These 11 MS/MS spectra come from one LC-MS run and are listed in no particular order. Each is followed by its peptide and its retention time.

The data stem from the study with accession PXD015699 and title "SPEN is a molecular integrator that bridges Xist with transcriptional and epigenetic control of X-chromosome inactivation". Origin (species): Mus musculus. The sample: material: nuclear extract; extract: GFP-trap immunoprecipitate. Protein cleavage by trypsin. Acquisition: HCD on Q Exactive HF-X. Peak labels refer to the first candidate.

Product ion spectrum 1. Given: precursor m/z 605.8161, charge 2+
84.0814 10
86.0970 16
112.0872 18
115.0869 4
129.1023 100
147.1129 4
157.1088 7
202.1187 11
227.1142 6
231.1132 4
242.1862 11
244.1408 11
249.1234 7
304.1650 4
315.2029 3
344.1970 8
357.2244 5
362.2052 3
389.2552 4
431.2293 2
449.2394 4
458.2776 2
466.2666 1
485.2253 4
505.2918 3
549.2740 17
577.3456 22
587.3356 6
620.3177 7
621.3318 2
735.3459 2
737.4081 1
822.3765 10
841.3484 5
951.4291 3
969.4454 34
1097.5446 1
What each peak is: 84.0814 immonium K-NH3, 86.0970 immonium L/I, 112.0872 immonium R-NH3, 129.1023 y(1)-H2O, 147.1129 y(1), 242.1862 b(2), 389.2552 b(3), 458.2776 b(4)-H2O, 485.2253 y(8)++, 505.2918 y(4), 549.2740 y(9)++, 620.3177 y(5), 735.3459 y(6), 822.3765 y(7), 951.4291 y(8)-H2O, 969.4454 y(8), 1097.5446 y(9)
Sequence: IKFSDDRVCK
How sure: 99%
Competing matches: none found
RT: 27.4 min

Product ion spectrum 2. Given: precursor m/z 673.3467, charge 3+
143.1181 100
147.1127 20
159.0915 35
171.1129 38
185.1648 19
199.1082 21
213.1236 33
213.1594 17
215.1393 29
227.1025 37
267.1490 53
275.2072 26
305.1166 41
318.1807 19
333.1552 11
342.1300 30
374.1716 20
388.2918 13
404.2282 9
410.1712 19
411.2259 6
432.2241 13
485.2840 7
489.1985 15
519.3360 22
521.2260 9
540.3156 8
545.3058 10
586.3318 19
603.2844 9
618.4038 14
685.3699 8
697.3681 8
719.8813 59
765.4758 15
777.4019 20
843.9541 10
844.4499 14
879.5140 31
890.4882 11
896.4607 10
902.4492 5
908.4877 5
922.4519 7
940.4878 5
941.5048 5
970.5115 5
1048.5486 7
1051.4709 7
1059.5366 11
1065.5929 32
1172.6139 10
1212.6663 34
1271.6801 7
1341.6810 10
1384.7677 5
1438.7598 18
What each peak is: 143.1181 a(2), 147.1127 y(1), 159.0915 immonium W, 171.1129 b(2), 199.1082 int PE-CO, 227.1025 int PE, 275.2072 y(2), 318.1807 b(3), 342.1300 int DPE, 374.1716 int PEF, 388.2918 y(3), 410.1712 int FFD, 489.1985 int FDPE, 519.3360 y(4), 618.4038 y(5), 719.8813 y(11)++, 765.4758 y(6), 777.4019 y(12)++, 879.5140 y(7), 1048.5486 y(8)-NH3, 1065.5929 y(8), 1212.6663 y(9), 1341.6810 y(10), 1438.7598 y(11)
Sequence: GLFFDPEFWNFVMIKK
How sure: 99%
Competing matches: none found
Likely interfering peptide: GM[+15.9949]GGAFVLVLYDEIKKYT (3+, m/z 674.02): 411.2259 y(3), 1059.5366 y(8), 1172.6139 y(9), 1384.7677 y(11)
RT: 101.4 min

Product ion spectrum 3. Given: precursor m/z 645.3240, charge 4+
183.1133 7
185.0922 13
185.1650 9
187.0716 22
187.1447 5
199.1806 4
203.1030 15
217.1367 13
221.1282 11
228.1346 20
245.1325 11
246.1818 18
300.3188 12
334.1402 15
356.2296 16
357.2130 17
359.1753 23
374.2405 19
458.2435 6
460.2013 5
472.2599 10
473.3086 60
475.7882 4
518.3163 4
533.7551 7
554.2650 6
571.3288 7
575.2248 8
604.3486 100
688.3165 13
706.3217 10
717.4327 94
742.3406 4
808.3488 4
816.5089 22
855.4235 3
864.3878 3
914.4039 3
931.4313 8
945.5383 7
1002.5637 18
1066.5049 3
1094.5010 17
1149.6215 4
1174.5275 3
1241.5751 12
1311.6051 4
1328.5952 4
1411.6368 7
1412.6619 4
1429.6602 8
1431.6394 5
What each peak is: 185.0922 b(2)-H2O, 187.0716 int GE, 203.1030 b(2), 217.1367 int LM-CO, 228.1346 int VQ, 245.1325 int LM, 246.1818 y(2), 334.1402 int FGE, 356.2296 y(3)-H2O, 357.2130 y(3)-NH3, 359.1753 int MVQ, 374.2405 y(3), 458.2435 int MVQV, 460.2013 b(4), 472.2599 int LMVQ, 473.3086 y(4), 554.2650 int KDYF, 575.2248 b(5), 604.3486 y(5), 688.3165 b(6), 706.3217 b(12)-H2O++, 717.4327 y(6), 816.5089 y(7), 914.4039 b(8)-NH3, 931.4313 b(8), 945.5383 y(8), 1002.5637 y(9), 1066.5049 a(9), 1094.5010 b(9), 1149.6215 y(10), 1241.5751 b(10), 1328.5952 b(11), 1411.6368 b(12)-H2O, 1429.6602 b(12)
Sequence: TTEQDLKDYFSTFGEVLMVQVK
How sure: 99%
Competing matches: none found
RT: 99.4 min

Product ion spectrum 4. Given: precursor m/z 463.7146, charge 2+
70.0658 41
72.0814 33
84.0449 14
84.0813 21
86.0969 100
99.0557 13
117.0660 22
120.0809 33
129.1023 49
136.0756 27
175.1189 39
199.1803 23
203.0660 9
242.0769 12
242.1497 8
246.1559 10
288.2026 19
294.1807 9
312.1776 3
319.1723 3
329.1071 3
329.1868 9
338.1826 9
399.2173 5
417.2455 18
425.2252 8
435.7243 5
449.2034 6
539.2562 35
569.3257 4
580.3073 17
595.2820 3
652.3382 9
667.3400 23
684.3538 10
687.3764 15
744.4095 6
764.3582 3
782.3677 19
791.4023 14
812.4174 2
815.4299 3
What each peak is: 84.0449 immonium E-H2O, 86.0969 immonium L/I, 117.0660 a(2), 136.0756 immonium Y, 175.1189 y(1), 203.0660 int SD, 242.0769 b(3)-H2O, 288.2026 y(2), 329.1071 b(4)-H2O, 417.2455 y(3), 580.3073 y(4), 667.3400 y(5), 764.3582 y(6)-H2O, 782.3677 y(6)
Sequence: GSDSYELR
How sure: 99%
Competing matches: none found
RT: 27.9 min

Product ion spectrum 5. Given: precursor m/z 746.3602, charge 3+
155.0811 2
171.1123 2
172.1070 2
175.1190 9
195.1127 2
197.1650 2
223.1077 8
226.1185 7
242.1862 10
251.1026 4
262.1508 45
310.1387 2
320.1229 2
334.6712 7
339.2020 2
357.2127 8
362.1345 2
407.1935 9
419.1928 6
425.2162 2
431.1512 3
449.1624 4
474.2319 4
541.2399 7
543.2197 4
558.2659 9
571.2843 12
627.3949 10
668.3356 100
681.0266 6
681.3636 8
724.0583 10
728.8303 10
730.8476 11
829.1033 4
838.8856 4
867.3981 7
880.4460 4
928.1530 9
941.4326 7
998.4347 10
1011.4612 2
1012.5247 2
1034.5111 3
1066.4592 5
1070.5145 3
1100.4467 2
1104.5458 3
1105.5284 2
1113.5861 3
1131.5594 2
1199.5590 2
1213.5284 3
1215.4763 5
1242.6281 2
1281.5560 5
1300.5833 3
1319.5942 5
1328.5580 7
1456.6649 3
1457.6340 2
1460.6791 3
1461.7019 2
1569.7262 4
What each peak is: 175.1190 y(1), 195.1127 int PP, 226.1185 int PQ, 242.1862 b(2), 262.1508 y(2), 310.1387 int PPD, 320.1229 int DFG, 334.6712 y(6)++, 339.2020 b(3)-H2O, 357.2127 b(3), 407.1935 int PPPD, 474.2319 y(4), 543.2197 int PQMAD, 558.2659 b(10)-H2O++, 571.2843 y(5), 668.3356 y(6), 728.8303 b(13)++, 730.8476 y(13)++, 838.8856 y(15)++, 867.3981 y(16)++, 998.4347 y(18)++, 1104.5458 y(10), 1319.5942 b(12), 1456.6649 b(13), 1460.6791 y(13), 1569.7262 b(14)
Sequence: LKDFGSEPQMADHLPPPDSR
How sure: 99%
Competing matches: none found
RT: 45.3 min

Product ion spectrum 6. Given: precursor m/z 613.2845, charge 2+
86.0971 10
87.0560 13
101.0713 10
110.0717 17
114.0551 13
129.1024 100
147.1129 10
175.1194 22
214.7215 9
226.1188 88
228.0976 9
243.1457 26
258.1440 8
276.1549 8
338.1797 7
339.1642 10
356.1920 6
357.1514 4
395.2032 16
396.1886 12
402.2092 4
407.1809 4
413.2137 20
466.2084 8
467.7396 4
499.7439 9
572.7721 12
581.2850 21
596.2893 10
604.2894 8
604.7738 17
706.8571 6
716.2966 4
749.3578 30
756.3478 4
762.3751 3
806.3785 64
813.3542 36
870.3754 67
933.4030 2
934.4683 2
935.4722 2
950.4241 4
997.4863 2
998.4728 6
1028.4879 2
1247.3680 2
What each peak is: 87.0560 immonium N, 114.0551 b(1), 175.1194 y(1), 228.0976 b(2), 338.1797 b(3)-H2O, 339.1642 b(3)-NH3, 356.1920 b(3), 395.2032 b(4)-H2O, 396.1886 b(4)-NH3, 402.2092 y(4)-CH4SO, 407.1809 y(7)++, 413.2137 b(4), 466.2084 y(4), 467.7396 y(9)-CH4SO++, 499.7439 y(9)++, 581.2850 precursor-CH4SO++, 604.7738 precursor-NH3++, 716.2966 y(6), 749.3578 y(7)-CH4SO, 806.3785 y(8)-CH4SO, 813.3542 y(7), 870.3754 y(8), 934.4683 y(9)-CH4SO, 935.4722 y(9)-CH4SO M+1, 998.4728 y(9)
Sequence: [+42.0106]-ANKGPSYGM[+15.9949]SR
How sure: 99%
Competing matches: none found
RT: 23.7 min

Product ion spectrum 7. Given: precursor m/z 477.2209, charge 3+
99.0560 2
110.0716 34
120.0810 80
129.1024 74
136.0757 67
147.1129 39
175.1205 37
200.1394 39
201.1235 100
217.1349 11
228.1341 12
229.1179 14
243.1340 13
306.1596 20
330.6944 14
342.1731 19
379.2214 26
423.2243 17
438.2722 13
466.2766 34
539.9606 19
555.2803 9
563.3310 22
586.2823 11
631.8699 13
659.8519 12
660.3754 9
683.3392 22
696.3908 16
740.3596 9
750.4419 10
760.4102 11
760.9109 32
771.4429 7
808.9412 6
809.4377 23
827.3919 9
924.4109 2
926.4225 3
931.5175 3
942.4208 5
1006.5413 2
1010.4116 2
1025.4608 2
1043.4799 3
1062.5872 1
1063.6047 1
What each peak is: 120.0810 immonium F, 129.1024 y(1)-H2O, 136.0757 immonium Y, 147.1129 y(1), 201.1235 a(2), 229.1179 b(2), 342.1731 y(5)++, 423.2243 y(3), 586.2823 y(4), 683.3392 y(5), 740.3596 y(6), 827.3919 y(7), 924.4109 y(8)-H2O, 942.4208 y(8), 1025.4608 y(9)-H2O
Sequence: DLGTTDSGPYFEK
How sure: 99%
Competing matches: none found
RT: 53.7 min

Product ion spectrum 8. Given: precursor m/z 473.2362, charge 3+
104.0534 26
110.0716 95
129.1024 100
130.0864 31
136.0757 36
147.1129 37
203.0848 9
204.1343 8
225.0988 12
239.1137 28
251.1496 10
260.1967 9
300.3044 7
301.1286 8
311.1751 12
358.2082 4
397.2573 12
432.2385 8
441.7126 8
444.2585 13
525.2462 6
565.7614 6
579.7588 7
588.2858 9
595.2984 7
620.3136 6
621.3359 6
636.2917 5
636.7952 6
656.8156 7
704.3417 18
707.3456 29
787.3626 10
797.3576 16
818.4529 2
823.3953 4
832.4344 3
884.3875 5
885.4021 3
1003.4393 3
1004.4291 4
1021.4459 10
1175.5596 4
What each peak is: 110.0716 immonium H, 129.1024 y(1)-H2O, 130.0864 y(1)-NH3, 136.0757 immonium Y, 147.1129 y(1), 225.0988 int SH, 251.1496 int HL, 260.1967 y(2), 311.1751 y(5)++, 397.2573 y(3), 432.2385 b(3), 579.7588 b(9)++, 595.2984 b(4), 621.3359 y(5), 636.2917 b(10)++, 636.7952 b(10)++ M+1, 797.3576 b(6), 823.3953 y(7), 884.3875 b(7), 1003.4393 b(8)-H2O, 1004.4291 b(8)-NH3, 1021.4459 b(8)
Sequence: QRFYSDSHHLK
How sure: 99%
Competing matches: none found
RT: 21.2 min

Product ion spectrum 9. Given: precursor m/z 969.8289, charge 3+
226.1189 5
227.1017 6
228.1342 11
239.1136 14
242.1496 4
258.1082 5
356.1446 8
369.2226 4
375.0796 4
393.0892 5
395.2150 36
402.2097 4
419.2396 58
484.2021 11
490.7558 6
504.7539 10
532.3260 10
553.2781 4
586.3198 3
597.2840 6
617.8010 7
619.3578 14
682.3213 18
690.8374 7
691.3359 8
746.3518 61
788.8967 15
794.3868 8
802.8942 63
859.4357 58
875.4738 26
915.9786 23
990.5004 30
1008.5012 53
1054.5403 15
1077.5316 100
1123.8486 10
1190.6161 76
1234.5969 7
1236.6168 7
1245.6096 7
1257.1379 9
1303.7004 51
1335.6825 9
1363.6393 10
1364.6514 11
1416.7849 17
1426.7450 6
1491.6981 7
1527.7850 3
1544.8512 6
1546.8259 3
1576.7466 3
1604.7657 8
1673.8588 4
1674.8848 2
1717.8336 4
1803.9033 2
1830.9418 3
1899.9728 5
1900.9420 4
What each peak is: 226.1189 int PQ, 227.1017 int PE, 239.1136 b(2), 242.1496 int QL, 258.1082 int EQ, 356.1446 int PEE, 395.2150 b(3), 402.2097 y(3)-NH3, 419.2396 y(3), 484.2021 int PEEQ, 504.7539 b(9)++, 532.3260 y(4), 553.2781 b(10)++, 597.2840 int PEEQL, 617.8010 b(11)++, 619.3578 y(5), 682.3213 b(12)++, 746.3518 b(13)++, 794.3868 b(14)-NH3++, 802.8942 b(14)++, 859.4357 b(15)++, 875.4738 y(7), 915.9786 b(16)++, 990.5004 y(8), 1008.5012 b(9), 1077.5316 y(9), 1190.6161 y(10), 1234.5969 b(11), 1236.6168 b(22)-NH3++, 1257.1379 y(22)++, 1303.7004 y(11), 1363.6393 b(12), 1364.6514 b(12) M+1, 1416.7849 y(12), 1491.6981 b(13), 1544.8512 y(13), 1830.9418 b(16), 1899.9728 y(16), 1900.9420 b(17)-NH3
Sequence: THRPPQSGFPEEQLLLSDQQSLPFR
How sure: 99%
Competing matches: none found
RT: 67.9 min

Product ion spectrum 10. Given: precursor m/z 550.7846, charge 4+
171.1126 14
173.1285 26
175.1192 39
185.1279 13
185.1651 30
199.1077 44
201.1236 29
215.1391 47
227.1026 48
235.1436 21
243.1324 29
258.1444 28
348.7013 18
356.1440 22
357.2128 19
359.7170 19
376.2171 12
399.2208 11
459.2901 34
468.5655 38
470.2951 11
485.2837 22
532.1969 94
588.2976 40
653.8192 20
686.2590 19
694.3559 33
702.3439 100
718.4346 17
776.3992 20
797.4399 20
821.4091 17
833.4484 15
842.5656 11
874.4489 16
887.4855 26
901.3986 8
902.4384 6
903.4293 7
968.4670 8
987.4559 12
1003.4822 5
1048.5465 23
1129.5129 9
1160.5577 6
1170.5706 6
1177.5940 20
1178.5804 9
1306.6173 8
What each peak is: 171.1126 int PT-CO, 185.1279 int AL, 199.1077 int PT, 215.1391 a(2), 227.1026 int EP, 243.1324 b(2), 258.1444 y(2)-NH3, 348.7013 b(6)++, 356.1440 int PEE, 357.2128 int EKV, 359.7170 y(6)++, 399.2208 b(7)++, 459.2901 y(4), 468.5655 y(12)+++, 470.2951 b(4), 653.8192 y(11)++, 686.2590 int PEESQD, 702.3439 y(12)++, 718.4346 y(6), 797.4399 b(7), 833.4484 y(7), 1048.5465 y(9), 1160.5577 y(10)-NH3, 1177.5940 y(10), 1306.6173 y(11)
Sequence: LEKVEPTPEESQDMKALQK
How sure: 99%
Competing matches: none found
RT: 38.5 min

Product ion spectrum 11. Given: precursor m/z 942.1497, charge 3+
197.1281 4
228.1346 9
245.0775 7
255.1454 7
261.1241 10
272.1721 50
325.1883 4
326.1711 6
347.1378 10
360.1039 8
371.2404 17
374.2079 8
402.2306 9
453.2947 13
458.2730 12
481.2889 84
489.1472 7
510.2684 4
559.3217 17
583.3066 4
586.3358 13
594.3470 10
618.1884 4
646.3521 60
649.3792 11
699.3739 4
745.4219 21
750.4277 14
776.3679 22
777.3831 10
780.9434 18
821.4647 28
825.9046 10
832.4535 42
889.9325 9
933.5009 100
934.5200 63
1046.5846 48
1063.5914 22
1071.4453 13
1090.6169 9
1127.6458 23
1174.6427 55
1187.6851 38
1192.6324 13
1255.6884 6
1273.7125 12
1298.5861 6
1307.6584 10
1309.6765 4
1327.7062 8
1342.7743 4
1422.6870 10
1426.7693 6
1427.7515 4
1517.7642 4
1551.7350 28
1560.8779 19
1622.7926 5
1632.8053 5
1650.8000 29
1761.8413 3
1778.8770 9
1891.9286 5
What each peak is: 197.1281 int PV, 228.1346 int VQ, 245.0775 int ED, 255.1454 y(2)-NH3, 272.1721 y(2), 325.1883 int GAPV, 360.1039 int EDD, 371.2404 y(3), 402.2306 b(9)-H2O++, 453.2947 a(5), 458.2730 y(4), 481.2889 b(5), 489.1472 int EEDD, 559.3217 y(5), 583.3066 int PATALE, 646.3521 y(6), 649.3792 b(7), 745.4219 y(7), 750.4277 b(8), 776.3679 b(15)++, 821.4647 b(9), 825.9046 b(16)++, 832.4535 y(8), 889.9325 b(17)++, 933.5009 y(9), 1046.5846 y(10), 1063.5914 b(11), 1174.6427 y(11), 1192.6324 b(12), 1273.7125 y(12), 1307.6584 b(13), 1422.6870 b(14), 1551.7350 b(15), 1632.8053 y(15), 1650.8000 b(16), 1761.8413 y(16), 1891.9286 b(18)
Sequence: RGAPVPATALEEDDEVQITSVSTSVPR
How sure: 99%
Competing matches: none found
RT: 64.4 min